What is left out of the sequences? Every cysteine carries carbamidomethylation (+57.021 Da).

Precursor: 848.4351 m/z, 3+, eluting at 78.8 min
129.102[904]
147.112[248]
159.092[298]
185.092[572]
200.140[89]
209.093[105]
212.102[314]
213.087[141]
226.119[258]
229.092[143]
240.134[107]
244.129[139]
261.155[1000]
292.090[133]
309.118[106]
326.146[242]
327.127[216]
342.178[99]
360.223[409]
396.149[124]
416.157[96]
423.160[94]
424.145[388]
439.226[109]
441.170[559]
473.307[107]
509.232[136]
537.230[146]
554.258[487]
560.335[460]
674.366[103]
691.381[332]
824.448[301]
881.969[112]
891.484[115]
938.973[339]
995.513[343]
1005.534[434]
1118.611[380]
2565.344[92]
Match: DPNNLLNDWSQKLNSLMSLVNK
Reliability: 0.99
Chemical formula: C110H179N31O36S | Monoisotopic mass: 2542.2850 Da | Precursor error: -0.6 ppm | Matched intensity: 90% | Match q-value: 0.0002 | Species: Homo sapiens | Neutral mass: 2542.283 Da | Residues whose order the peaks leave open: D1-P2, W9-K12, S15-L16
Fragment annotation: 129.102 y1-H2O; 147.112 y1; 159.092 immonium W; 185.092 a2; 212.102 internal-PN; 213.087 b2; 229.092 internal-NN; 244.129 y2-NH3; 261.155 y2; 309.118 b3-H2O; 326.146 internal-PNN; 327.127 b3; 342.178 internal-NNL; 360.223 y3; 416.157 internal-NDW; 423.160 b4-H2O; 424.145 b4-NH3; 439.226 internal-PNNL; 441.170 b4; 473.307 y4; 537.230 b5-NH3; 554.258 b5; 560.335 y5; 674.366 y6-NH3; 691.381 y6; 824.448 y14++; 881.969 y15++; 891.484 y8; 938.973 y16++; 995.513 y17++; 1005.534 y9; 1118.611 y10

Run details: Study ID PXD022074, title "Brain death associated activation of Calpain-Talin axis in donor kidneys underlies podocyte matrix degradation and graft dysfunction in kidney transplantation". The biological source of the sample is Homo sapiens. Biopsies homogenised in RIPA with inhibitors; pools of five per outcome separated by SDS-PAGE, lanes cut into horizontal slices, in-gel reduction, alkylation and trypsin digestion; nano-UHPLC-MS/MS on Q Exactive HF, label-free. Conditions of this sample: run type: fraction series; material: kidney cortex biopsy, pooled; fraction: gel slice 13. Digestion of the proteins employed trypsin. Spectra from Q Exactive HF.